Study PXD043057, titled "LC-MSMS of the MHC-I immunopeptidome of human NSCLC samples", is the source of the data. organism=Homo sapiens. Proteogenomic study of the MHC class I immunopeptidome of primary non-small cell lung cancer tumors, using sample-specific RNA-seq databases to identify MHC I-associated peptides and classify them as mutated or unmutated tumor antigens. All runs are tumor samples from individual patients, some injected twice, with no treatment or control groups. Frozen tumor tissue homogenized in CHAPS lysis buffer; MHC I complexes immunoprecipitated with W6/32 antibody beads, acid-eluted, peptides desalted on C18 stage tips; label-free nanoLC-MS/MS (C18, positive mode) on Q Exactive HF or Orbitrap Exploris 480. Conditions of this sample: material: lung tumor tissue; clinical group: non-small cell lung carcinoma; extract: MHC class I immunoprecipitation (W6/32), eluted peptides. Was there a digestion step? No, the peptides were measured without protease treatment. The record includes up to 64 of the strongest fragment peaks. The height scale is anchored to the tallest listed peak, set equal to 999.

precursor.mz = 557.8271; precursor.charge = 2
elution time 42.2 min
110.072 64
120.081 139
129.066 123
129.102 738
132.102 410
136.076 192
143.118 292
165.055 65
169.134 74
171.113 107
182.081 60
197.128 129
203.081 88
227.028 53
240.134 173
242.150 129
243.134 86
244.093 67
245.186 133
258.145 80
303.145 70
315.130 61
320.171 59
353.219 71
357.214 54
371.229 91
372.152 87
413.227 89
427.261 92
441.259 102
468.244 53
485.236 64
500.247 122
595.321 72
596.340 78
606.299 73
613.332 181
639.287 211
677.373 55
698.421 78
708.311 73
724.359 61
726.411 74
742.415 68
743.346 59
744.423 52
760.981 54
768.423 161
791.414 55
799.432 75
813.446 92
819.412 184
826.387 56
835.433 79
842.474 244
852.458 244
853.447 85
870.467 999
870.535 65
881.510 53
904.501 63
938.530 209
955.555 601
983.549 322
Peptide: KELKDAGAGLL
Conf.: very high
Alternatives: n/a
Molecular formula: C49H87N13O16; Calculated monoisotopic mass: 1113.6394 Da; Precursor error: +0.2 ppm; Matched intensity: 46%; Bonds covered: 6 of 10; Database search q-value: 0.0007; Source protein: Dolichyl-diphosphooligosaccharide--protein glycosyltransferase subunit STT3A (STT3A, P46977); Residues: 136-146; Taxon: Homo sapiens; Residues the ladder does not order: K1-E2, K4-G7
Fragment annotation:
- y1, 132.10
- y2, 245.19
- y8, 744.42
- b2, 258.15
- b3, 371.23
- b7, 742.42
- b8, 813.45
- b9, 870.47
- b10, 983.55
- y8-H2O, 726.41
- b2-H2O, 240.13
- b3-H2O, 353.22
- b5-H2O, 596.34
- b9-H2O, 852.46
- b9-NH3, 853.45
- a9, 842.47
- a10, 955.56
- int. AGL, 242.15
- int. DAG, 244.09
- int. DAGA, 315.13
- int. LKD, 357.21